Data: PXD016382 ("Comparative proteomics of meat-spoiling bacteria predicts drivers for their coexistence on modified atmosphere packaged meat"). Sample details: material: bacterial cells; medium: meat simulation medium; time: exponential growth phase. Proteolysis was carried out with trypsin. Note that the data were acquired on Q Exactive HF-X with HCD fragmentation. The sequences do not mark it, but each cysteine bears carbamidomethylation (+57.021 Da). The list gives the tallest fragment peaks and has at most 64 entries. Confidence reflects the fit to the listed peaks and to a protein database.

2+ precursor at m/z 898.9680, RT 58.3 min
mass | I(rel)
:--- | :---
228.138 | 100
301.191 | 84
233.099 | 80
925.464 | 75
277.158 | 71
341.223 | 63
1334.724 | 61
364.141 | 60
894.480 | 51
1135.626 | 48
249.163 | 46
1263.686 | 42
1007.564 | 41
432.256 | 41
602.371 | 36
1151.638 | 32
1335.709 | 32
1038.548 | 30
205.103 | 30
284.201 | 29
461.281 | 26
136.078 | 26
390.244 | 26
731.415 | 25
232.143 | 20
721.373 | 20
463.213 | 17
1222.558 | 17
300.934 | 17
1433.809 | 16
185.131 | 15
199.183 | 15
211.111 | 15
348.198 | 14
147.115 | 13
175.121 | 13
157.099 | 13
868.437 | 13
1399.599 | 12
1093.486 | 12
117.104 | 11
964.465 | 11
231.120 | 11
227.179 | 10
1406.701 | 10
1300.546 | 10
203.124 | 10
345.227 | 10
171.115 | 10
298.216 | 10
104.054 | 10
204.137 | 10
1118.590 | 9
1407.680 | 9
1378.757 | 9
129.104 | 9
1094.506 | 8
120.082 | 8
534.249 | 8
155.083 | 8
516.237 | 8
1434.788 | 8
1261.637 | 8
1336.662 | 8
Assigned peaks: 175.12: y1 +R, 232.14: y2 +G, 345.23: y3 +L, 602.37: y6 +GIS, 731.42: y7 +E, 894.48: y8 +Y, 1007.56: y9 +L, 1135.63: y10 +Q, 1263.69: y11 +Q, 1334.72: y12 +A, 233.10: b2 +TM, 364.14: b3 +M, 463.21: b4 +V, 534.25: b5 +A, 1118.59: y10-NH3, 516.24: b5-H2O, 205.10: a2, 104.05: Imm-M, 136.08: Imm-Y
Proposed sequence: TMMVAQQLYEGISLGR (99%)
Molecular formula: C77H129N21O24S2
Theoretical neutral mass: 1795.8961 Da
Intensity explained: 37%
Bonds covered: 12 of 15
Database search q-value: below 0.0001
Observed mass: 1795.921 Da
Order taken from the database: T1-M2, G11-S13
Probably mixed in: YLIAIEEGNFDVMPGK, 2+, precursor 898.46. Ions: 147.12: y1, 204.14: y2, 277.16: b2, 301.19: y3, 390.24: b3, 461.28: b4, 964.47: y9, 1222.56: y11